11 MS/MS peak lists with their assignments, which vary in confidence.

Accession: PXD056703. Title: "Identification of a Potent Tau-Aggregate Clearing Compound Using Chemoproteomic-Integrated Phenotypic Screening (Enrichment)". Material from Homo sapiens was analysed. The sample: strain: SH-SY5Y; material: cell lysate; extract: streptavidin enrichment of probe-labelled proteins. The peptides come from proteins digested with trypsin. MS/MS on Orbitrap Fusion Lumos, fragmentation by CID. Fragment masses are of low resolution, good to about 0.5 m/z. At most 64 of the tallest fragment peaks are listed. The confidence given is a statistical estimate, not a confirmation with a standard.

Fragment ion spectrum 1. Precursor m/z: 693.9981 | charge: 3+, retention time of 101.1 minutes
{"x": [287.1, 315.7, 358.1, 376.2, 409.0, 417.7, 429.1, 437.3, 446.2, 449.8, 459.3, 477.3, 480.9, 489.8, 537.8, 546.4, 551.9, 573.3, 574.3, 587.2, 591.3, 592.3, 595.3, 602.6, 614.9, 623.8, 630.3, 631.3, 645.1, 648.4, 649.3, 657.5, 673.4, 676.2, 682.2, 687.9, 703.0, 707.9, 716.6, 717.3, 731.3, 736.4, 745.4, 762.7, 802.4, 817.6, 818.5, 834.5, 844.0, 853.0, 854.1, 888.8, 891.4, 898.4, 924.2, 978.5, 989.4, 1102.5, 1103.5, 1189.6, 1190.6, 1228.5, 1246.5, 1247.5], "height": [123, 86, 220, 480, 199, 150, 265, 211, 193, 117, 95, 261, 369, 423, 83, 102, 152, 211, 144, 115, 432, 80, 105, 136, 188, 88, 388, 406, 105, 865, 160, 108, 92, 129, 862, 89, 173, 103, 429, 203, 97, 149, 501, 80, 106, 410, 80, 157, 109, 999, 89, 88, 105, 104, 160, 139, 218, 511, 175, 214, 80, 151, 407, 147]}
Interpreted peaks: no assignments
Proposed sequence: no peptide assigned

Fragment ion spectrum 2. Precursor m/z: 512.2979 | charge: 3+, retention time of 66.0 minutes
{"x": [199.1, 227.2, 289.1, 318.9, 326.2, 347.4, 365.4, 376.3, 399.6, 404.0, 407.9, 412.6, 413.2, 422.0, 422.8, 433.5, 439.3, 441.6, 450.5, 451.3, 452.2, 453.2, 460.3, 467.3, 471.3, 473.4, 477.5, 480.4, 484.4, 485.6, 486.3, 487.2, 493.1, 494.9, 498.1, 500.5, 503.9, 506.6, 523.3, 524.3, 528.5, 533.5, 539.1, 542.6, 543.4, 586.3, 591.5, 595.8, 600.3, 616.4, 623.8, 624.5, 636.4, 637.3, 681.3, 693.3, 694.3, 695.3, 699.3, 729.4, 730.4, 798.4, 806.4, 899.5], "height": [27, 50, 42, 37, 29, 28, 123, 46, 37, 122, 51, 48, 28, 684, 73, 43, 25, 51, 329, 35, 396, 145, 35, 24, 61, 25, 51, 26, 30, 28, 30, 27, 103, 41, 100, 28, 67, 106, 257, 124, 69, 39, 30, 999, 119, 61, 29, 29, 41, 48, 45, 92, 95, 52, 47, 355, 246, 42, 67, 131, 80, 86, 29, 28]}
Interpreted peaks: y2 +NR = 289.1, y3 +Y = 452.2, y4 +A = 523.3, y5 +I = 636.4, y6 +G = 693.3, y7 +I = 806.4, y7 2+ = 404.0, y8 2+ +L = 460.3, b3 +K[+229.1629]EE = 616.4, b4 +L = 729.4, b4 2+ = 365.4, b5 2+ +I = 422.0, b6 +G = 899.5, b6 2+ = 450.5, b8 2+ +IA = 542.6, b7-H2O 2+ = 498.1, y3 M+1 = 453.2, y5 M+1 = 637.3, b4 M+1 = 730.4
Proposed sequence: K[+229.1629]EELIGIAYNR - 95%

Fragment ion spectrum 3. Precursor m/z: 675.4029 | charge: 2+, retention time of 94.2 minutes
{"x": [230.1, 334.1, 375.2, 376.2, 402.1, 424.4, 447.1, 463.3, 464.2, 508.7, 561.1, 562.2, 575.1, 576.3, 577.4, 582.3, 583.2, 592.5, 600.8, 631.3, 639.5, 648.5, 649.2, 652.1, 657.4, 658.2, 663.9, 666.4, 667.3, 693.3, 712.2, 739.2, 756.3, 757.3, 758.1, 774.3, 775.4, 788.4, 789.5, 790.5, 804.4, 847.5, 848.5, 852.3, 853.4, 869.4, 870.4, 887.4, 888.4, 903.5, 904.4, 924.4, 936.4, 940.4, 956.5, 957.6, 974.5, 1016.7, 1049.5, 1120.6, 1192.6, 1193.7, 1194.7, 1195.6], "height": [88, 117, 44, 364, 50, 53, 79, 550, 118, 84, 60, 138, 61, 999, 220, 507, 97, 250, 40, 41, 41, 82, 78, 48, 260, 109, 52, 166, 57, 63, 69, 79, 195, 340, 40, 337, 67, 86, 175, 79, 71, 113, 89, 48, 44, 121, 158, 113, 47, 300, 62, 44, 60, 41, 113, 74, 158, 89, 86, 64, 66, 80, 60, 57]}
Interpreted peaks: y1 +K[+229.1629] = 376.2, y2 +S = 463.3, y3 +L = 576.3, y5 +NV = 789.5, y6 +N = 903.5, y7 +I = 1016.7, y7 2+ = 508.7, y8 2+ +F = 582.3, b3 +SVF = 334.1, b4 +I = 447.1, b7 +NNV = 774.3, b8 +L = 887.4, b9 +S = 974.5, b7-H2O = 756.3, b7-NH3 = 757.3, b8-H2O = 869.4, b8-NH3 = 870.4, b9-H2O = 956.5, y4-H2O or b6-H2O = 657.4, parent-H2O 2+ = 666.4, y2 M+1 = 464.2, y3 M+1 = 577.4, b7-NH3 M+1 = 758.1, b7 M+1 = 775.4, y5 M+1 = 790.5, b8 M+1 = 888.4, y6 M+1 = 904.4, b9-H2O M+1 = 957.6
Proposed sequence: SVFINNVLSK[+229.1629] - 99%

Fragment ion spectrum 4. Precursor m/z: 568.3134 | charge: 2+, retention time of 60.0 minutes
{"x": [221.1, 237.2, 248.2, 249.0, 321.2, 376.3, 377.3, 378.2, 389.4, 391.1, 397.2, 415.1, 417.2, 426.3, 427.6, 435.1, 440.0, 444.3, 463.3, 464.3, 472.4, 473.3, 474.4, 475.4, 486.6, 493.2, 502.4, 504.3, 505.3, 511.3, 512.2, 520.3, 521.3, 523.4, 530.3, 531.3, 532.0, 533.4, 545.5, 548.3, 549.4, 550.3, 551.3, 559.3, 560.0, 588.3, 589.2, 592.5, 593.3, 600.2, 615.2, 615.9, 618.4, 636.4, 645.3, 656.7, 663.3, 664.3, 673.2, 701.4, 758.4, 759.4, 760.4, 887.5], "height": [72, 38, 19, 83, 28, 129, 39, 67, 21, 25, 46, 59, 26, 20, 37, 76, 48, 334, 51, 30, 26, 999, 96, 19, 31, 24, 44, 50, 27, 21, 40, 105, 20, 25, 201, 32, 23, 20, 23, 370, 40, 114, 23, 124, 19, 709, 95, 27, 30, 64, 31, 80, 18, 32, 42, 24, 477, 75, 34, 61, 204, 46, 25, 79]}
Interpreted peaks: y1 +K[+229.1629] = 376.3, y2 +P = 473.3, y3 +D = 588.3, y4 +I = 701.4, y5 +G = 758.4, y6 +E = 887.5, y6 2+ = 444.3, b2 +TF = 249.0, b3 +E = 378.2, b4 +G = 435.1, b5 +I = 548.3, b6 +D = 663.3, b7 +P = 760.4, b4-H2O = 417.2, b5-H2O = 530.3, b6-H2O = 645.3, a2 = 221.1, a5 = 520.3, parent-H2O 2+ = 559.3, y1 M+1 = 377.3, y2 M+1 = 474.4, b5-H2O M+1 = 531.3, b5 M+1 = 549.4, y3 M+1 = 589.2, b6 M+1 = 664.3, y5 M+1 = 759.4
Proposed sequence: TFEGIDPK[+229.1629] - 99%

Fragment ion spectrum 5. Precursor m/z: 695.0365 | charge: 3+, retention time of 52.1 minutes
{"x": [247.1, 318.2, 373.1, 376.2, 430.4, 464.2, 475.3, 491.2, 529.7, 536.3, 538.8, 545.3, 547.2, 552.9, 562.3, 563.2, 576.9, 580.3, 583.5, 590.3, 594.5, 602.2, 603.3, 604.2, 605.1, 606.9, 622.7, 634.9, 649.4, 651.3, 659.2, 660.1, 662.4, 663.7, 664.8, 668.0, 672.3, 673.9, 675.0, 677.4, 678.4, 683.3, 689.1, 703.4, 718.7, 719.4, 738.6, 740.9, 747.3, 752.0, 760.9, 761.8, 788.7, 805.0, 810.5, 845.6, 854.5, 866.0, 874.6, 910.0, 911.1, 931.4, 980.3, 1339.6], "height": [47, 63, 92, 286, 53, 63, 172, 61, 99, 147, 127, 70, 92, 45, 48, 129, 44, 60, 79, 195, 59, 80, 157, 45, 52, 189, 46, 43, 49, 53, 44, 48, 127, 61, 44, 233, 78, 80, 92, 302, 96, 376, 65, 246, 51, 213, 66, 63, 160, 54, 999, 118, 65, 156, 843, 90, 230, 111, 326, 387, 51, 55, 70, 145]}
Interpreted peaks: y1 +K[+229.1629] = 376.2, y2 +V = 475.3, y3 +D = 590.3, y4 +E = 719.4, y5 2+ +K[+229.1629] = 538.8, y6 2+ +E = 603.3, y7 2+ +E = 668.0, y8 2+ +A = 703.4, y9 2+ +D = 760.9, y10 2+ +V = 810.5, y11 2+ +Q = 874.6, y12 2+ +A = 910.0, y12 3+ = 606.9, b4 = 464.2, b5 +V = 563.2, b10 2+ = 683.3, b11 2+ +E = 747.3, b12 2+ +D = 805.0, b13 2+ +V = 854.5, b10-H2O 2+ = 673.9, b13-H2O 2+ = 845.6
Proposed sequence: YTAQVDAEEK[+229.1629]EDVK[+229.1629] - 99%

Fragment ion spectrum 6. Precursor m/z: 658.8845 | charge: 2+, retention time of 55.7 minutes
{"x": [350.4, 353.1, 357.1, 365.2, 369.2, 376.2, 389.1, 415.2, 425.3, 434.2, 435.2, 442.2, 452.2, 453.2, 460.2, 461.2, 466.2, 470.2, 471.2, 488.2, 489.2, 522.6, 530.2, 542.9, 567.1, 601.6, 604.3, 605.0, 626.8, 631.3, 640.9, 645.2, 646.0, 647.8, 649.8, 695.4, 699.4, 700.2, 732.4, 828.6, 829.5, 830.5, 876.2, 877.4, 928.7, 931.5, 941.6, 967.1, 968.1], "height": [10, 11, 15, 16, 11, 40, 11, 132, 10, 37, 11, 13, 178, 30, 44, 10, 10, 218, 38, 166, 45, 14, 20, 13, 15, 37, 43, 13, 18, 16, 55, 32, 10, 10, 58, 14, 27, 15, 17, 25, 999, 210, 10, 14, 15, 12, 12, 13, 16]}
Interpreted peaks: y1 +K[+229.1629] = 376.2, y3 +DI = 604.3, y6 +PGA = 829.5, y6 2+ = 415.2, b5 = 488.2, b5-H2O = 470.2, a5 = 460.2, parent-H2O 2+ = 649.8, b5-H2O M+1 = 471.2, y6 M+1 = 830.5
Proposed sequence: LTSSVPGADIK[+229.1629] - 99%

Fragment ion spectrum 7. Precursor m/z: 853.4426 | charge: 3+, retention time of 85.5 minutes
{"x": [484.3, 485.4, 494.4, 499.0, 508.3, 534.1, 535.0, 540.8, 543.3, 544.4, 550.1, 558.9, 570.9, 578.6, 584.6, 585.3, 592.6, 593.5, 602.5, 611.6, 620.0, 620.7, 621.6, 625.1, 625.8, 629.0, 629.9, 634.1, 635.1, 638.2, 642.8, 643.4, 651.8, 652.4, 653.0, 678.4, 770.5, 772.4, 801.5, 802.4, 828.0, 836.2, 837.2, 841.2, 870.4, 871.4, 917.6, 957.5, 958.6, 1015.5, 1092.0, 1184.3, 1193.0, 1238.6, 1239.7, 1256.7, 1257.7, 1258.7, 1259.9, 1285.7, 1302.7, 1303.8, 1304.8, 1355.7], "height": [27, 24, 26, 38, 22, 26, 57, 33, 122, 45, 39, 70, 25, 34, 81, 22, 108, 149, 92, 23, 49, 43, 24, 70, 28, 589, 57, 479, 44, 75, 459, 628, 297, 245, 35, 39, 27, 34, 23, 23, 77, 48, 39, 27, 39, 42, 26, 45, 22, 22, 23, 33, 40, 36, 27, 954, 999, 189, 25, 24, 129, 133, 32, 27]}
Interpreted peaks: y5 = 543.3, y9 = 957.5, y12 +PSD = 1256.7, y12 2+ = 629.0, y13 +V = 1355.7, y13 2+ = 678.4, y17 2+ = 871.4, b8 2+ = 508.3, b10 2+ +TS = 602.5, b11 +V = 1302.7, b11 2+ = 651.8, b14 2+ +PSD = 801.5, y12-H2O = 1238.6, b3-NH3 = 585.3, b10-H2O 2+ = 593.5, b11-H2O 2+ = 642.8, y5 M+1 = 544.4, y9 M+1 = 958.6
Proposed sequence: EDK[+229.1629]GTGVVTSVPSDSPDDIAALR - 90%

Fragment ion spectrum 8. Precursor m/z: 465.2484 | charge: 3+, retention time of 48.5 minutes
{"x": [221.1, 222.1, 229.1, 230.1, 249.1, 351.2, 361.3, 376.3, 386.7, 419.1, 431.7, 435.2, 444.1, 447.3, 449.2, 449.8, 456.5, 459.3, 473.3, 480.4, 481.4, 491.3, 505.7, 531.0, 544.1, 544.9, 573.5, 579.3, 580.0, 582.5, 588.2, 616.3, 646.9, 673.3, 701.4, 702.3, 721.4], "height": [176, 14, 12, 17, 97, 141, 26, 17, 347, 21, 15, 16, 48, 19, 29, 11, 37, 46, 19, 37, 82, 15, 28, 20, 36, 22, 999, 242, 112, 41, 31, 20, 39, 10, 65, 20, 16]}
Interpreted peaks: y4 2+ = 361.3, y6 2+ +TH = 480.4, y8 2+ +GE = 573.5, y9 2+ +F = 646.9, b2 +TF = 249.1, a2 = 221.1
Proposed sequence: TFGETHPFTK[+229.1629] - 99%

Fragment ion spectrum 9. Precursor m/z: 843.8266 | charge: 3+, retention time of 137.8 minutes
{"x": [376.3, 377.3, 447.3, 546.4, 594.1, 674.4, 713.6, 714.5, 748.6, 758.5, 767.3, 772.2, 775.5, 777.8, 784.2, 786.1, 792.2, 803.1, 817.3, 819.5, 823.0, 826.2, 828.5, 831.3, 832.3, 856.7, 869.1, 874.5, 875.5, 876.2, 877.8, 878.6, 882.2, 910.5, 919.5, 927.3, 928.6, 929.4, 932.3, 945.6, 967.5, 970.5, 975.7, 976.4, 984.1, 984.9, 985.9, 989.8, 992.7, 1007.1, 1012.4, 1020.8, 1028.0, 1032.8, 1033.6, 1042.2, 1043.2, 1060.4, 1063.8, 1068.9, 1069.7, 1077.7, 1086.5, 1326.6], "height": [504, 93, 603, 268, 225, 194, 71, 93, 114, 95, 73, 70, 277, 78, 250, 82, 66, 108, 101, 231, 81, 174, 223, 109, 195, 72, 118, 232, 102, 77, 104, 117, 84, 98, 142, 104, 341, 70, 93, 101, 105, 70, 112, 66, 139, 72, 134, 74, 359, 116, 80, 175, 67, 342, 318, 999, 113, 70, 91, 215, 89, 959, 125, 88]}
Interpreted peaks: y1 +K[+229.1629] = 376.3, y2 +A = 447.3, y3 +V = 546.4, y4 +Q = 674.4, y5 +T = 775.5, y6 +V = 874.5, y7 +A = 945.6, b15 2+ = 828.5, b17 2+ +VT = 928.6, b18 2+ +Q = 992.7, b19 2+ +V = 1042.2, b20 2+ +A = 1077.7, b15-H2O 2+ = 819.5, b16-H2O 2+ = 869.1, b17-H2O 2+ = 919.5, y1 M+1 = 377.3, y6 M+1 = 875.5
Proposed sequence: SK[+229.1629]LEDIANAALAASAVTQVAK[+229.1629] - 99%

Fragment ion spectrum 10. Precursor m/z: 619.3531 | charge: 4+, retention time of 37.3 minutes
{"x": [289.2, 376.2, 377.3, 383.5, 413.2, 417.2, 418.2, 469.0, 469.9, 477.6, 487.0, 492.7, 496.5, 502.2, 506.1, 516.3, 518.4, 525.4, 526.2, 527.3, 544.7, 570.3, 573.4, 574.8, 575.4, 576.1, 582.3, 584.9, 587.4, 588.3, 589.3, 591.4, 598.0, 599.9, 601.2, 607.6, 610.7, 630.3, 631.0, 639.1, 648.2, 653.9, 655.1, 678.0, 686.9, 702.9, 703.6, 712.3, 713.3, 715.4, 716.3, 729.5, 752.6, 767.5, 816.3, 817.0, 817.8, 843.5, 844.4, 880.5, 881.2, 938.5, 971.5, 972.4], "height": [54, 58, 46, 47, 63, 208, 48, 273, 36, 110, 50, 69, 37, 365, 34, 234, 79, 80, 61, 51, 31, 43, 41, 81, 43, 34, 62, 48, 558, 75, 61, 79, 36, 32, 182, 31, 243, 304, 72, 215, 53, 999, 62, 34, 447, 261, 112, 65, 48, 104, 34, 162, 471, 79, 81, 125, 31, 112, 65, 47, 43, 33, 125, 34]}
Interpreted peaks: y2 +NR = 289.2, y3 +Q = 417.2, y4 +V = 516.3, y5 +A = 587.4, y6 +Q = 715.4, y7 +Q = 843.5, y8 +Q = 971.5, y10 2+ +QV = 599.9, b8 2+ = 574.8, b9 2+ +Q = 639.1, b10 2+ +Q = 702.9, b10 3+ = 469.0, b11 2+ +V = 752.6, b11 3+ = 502.2, b12 2+ +Q = 816.3, b13 2+ +Q = 880.5, b15 3+ +QA = 653.9, b16 3+ +V = 686.9, b17 3+ +Q = 729.5, y5-NH3 = 570.3, y3 M+1 = 418.2, y5 M+1 = 588.3, y6 M+1 = 716.3, y7 M+1 = 844.4, y8 M+1 = 972.4
Proposed sequence: K[+229.1629]RPAPQQIQQVQQQAVQNR - 85%; else [+229.1629]-KRPAPQQIQQVQQQAVQNR - 10%
Localization is not certain.

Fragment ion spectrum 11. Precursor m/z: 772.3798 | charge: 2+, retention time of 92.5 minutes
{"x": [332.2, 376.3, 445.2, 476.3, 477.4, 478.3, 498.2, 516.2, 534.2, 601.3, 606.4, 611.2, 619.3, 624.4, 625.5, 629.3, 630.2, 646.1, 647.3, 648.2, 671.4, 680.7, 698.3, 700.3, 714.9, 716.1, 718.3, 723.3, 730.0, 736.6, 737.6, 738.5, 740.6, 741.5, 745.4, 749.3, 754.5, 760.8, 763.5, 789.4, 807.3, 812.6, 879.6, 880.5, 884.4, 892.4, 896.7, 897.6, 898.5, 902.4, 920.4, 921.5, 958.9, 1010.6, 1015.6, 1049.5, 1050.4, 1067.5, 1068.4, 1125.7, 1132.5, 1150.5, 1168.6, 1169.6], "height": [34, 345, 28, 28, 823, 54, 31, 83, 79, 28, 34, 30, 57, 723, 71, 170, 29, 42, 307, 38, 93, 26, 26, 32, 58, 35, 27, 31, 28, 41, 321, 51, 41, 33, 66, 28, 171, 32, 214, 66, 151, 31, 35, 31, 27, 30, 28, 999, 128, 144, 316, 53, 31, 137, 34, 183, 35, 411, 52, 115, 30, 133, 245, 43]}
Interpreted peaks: y1 +K[+229.1629] = 376.3, y2 +T = 477.4, y3 +F = 624.4, y4 +L = 737.6, y5 +C[+57.0215] = 897.6, y6 +I = 1010.6, y7 +D = 1125.7, y9 2+ +SE = 671.4, b5 = 534.2, b6 +I = 647.3, b7 +C[+57.0215] = 807.3, b8 +L = 920.4, b9 +F = 1067.5, b10 +T = 1168.6, y3-H2O = 606.4, y5-H2O = 879.6, b5-H2O = 516.2, b6-H2O = 629.3, b7-H2O = 789.4, b8-H2O = 902.4, b9-H2O = 1049.5, b10-H2O = 1150.5, a8 = 892.4, parent-H2O 2+ = 763.5, y2 M+1 = 478.3, y3 M+1 = 625.5, b6-H2O M+1 = 630.2, b6 M+1 = 648.2, y4 M+1 = 738.5, y5 M+1 = 898.5, b8 M+1 = 921.5, b9-H2O M+1 = 1050.4, b9 M+1 = 1068.4, b10 M+1 = 1169.6
Proposed sequence: SDSEDIC[+57.0215]LFTK[+229.1629] - 99%